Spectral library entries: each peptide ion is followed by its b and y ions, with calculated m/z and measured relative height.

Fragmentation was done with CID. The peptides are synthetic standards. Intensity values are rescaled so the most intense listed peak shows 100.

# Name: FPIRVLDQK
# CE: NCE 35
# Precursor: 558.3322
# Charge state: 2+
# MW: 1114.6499
No.|m/z|Intensity|assignment
1|257.660|29|b4^2
2|275.171|23|y2
3|390.198|3|y3
4|421.250|2|b7^2
5|436.272|2|y7^2
6|484.798|11|y8^2
7|514.314|3|b4
8|602.351|1|y5
9|613.382|2|b5
10|726.466|7|b6
11|758.452|2|y6
12|841.493|100|b7
13|871.536|2|y7
14|969.552|11|b8
$$$$

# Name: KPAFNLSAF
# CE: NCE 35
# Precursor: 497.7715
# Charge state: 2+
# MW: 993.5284
No.|m/z|Intensity|assignment
1|166.086|51|y1
2|226.155|6|b2
3|237.123|31|y2
4|297.192|7|b3
5|324.155|10|y3
6|379.713|5|b7^2
7|415.232|24|b8^2
8|437.239|5|y4
9|444.261|14|b4
10|551.282|10|y5
11|558.303|6|b5
12|671.388|22|b6
13|698.351|8|y6
14|758.420|56|b7
15|769.388|3|y7
16|829.457|100|b8
17|866.441|2|y8
$$$$

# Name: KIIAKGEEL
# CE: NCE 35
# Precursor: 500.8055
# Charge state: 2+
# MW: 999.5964
No.|m/z|Intensity|assignment
1|242.186|7|b2
2|261.145|3|y2
3|277.705|1|b5^2
4|323.674|2|y6^2
5|355.270|10|b3
6|370.737|4|b7^2
7|380.216|2|y7^2
8|390.187|2|y3
9|426.307|19|b4
10|435.258|16|b8^2
11|436.758|5|y8^2
12|447.209|4|y4
13|554.402|11|b5
14|575.304|16|y5
15|611.424|5|b6
16|646.341|31|y6
17|740.466|7|b7
18|759.425|100|y7
19|869.509|4|b8
20|872.509|64|y8
$$$$

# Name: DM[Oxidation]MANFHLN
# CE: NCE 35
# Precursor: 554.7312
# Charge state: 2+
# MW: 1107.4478
No.|m/z|Intensity|assignment
1|246.145|17|y2
2|263.070|36|b2
3|358.180|1|y6^2
4|383.204|40|y3
5|394.110|38|b3
6|423.700|8|y7^2
7|432.162|49|b7^2
8|465.147|28|b4
9|488.704|17|b8^2
10|497.218|28|y8^2
11|530.272|45|y4
12|579.190|16|b5
13|644.315|71|y5
14|715.352|100|y6
15|726.259|20|b6
16|846.393|86|y7
17|863.317|25|b7
18|976.402|20|b8
$$$$

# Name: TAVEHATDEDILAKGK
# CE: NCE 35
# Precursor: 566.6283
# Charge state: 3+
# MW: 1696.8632
No.|m/z|Intensity|assignment
1|173.092|4|b2
2|204.134|2|y2
3|272.160|3|b3
4|315.221|5|y6^2
5|332.229|2|y3
6|372.734|4|y7^2
7|401.203|2|b4
8|403.266|18|y4
9|413.190|1|b8^2
10|437.256|10|y8^2
11|477.712|1|b9^2
12|494.769|1|y9^2
13|516.350|31|y5
14|535.225|17|b10^2
15|538.262|4|b5
16|545.293|6|y10^2
17|580.812|6|y11^2
18|591.767|3|b11^2
19|609.299|2|b6
20|629.434|6|y6
21|648.309|3|b12^2
22|649.341|22|y12^2
23|710.347|2|b7
24|713.862|28|y13^2
25|744.461|5|y7
26|763.396|100|y14^2
27|776.386|2|b15^2
28|798.915|8|y15^2
29|825.374|6|b8
30|873.504|2|y8
31|954.416|3|b9
32|988.531|1|y9
33|1069.443|16|b10
34|1089.579|1|y10
35|1182.527|4|b11
$$$$

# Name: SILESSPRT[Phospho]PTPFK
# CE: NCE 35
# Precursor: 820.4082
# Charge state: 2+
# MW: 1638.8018
No.|m/z|Intensity|assignment
1|294.181|9|y2
2|314.207|7|b3
3|391.234|58|y3
4|443.250|12|b4
5|492.282|4|y4
6|512.255|8|y8^2
7|526.245|4|b9^2
8|530.282|5|b5
9|555.771|10|y9^2
10|574.771|4|b10^2
11|589.334|100|y5
12|599.287|20|y10^2
13|617.314|3|b6
14|625.295|2|b11^2
15|663.808|5|y11^2
16|673.821|8|b12^2
17|714.367|8|b7
18|720.350|31|y12^2
19|747.355|7|b13^2
20|776.892|14|y13^2
21|870.468|13|b8
22|926.450|11|y7
23|1023.502|43|y8
24|1051.482|49|b9
25|1110.534|11|y9
26|1148.535|3|b10
27|1197.566|15|y10
28|1249.582|3|b11
29|1326.609|3|y11
30|1439.693|2|y12
31|1493.704|7|b13
$$$$

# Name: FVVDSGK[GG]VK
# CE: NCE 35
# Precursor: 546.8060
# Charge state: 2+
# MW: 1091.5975
No.|m/z|Intensity|assignment
1|246.181|6|y2
2|247.144|35|b2
3|273.174|2|y4^2
4|346.213|12|b3
5|374.203|12|y6^2
6|424.219|36|b7^2
7|461.239|24|b4
8|473.753|12|b8^2
9|488.319|23|y3
10|605.293|9|b6
11|632.373|29|y5
12|747.400|44|y6
13|846.468|100|y7
14|847.431|35|b7
15|945.536|15|y8
16|946.499|18|b8
$$$$

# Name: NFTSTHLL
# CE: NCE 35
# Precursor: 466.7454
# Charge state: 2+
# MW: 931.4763
No.|m/z|Intensity|assignment
1|245.186|6|y2
2|262.119|40|b2
3|336.190|1|y6^2
4|344.656|2|b6^2
5|363.166|7|b3
6|382.245|2|y3
7|401.198|6|b7^2
8|409.724|5|y7^2
9|450.198|10|b4
10|483.293|5|y4
11|570.325|23|y5
12|671.372|100|y6
13|688.305|3|b6
14|801.389|4|b7
$$$$

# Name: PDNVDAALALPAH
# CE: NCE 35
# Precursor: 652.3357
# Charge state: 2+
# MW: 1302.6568
No.|m/z|Intensity|assignment
1|213.087|6|b2
2|227.114|5|y2
3|311.190|2|y6^2
4|324.167|100|y3
5|327.130|21|b3
6|426.198|29|b4
7|437.251|67|y4
8|489.274|3|y10^2
9|508.288|61|y5
10|541.225|42|b5
11|546.296|6|y11^2
12|603.809|7|y12^2
13|612.262|16|b6
14|621.372|61|y6
15|683.299|22|b7
16|692.409|47|y7
17|763.446|40|y8
18|796.384|36|b8
19|867.421|53|b9
20|878.473|82|y9
21|977.541|10|y10
22|980.505|61|b10
23|1077.557|3|b11
24|1091.584|16|y11
25|1148.595|8|b12
26|1206.611|5|y12
$$$$